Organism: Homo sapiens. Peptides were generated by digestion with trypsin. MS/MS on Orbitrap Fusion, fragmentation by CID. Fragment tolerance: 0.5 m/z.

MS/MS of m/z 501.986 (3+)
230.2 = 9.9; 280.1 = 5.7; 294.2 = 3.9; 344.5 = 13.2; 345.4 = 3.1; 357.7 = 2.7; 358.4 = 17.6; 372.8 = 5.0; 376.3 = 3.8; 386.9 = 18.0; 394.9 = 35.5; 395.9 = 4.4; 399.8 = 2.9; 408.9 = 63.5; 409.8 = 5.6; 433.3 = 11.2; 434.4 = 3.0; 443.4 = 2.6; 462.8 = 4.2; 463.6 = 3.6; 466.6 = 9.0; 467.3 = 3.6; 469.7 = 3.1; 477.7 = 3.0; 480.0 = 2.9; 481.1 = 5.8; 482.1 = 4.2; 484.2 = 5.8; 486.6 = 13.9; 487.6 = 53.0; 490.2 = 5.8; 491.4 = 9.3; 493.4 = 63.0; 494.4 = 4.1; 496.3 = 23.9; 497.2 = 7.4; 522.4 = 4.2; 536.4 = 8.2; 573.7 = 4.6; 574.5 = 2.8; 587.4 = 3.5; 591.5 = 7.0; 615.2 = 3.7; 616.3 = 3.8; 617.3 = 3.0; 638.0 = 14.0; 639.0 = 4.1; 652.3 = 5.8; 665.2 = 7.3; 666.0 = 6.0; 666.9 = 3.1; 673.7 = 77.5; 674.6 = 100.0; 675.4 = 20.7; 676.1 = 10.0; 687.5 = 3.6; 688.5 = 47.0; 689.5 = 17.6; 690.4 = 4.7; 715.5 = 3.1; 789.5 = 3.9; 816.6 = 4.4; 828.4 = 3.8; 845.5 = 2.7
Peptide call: [TMT6plex]-K[TMT6plex]QTPSAGK[TMT6plex]
Match probability: 98%
Other candidates: none close
Modifications: a TMT 6/10/11-plex tag on the N-terminus, a TMT 6/10/11-plex tag on K1 and a TMT 6/10/11-plex tag on K8 | Monoisotopic mass: 1502.9389 Da | Intensity explained: 33% | Source protein: Proliferation marker protein Ki-67 (MKI67, P46013) | Protein positions: 1773-1780 | Protein's organism: Homo sapiens
Peaks accounted for: 344.5 y5++; 358.4 b2++ or y1-H2O; 376.3 y1; 394.9 y6++; 408.9 b3++; 433.3 y2; 434.4 y2 isotope; 496.3 prec-H2O+++; 536.4 b6++; 587.4 b1; 591.5 y4; 687.5 a2; 688.5 y5; 689.5 y5 isotope; 715.5 b2; 789.5 y6; 816.6 b3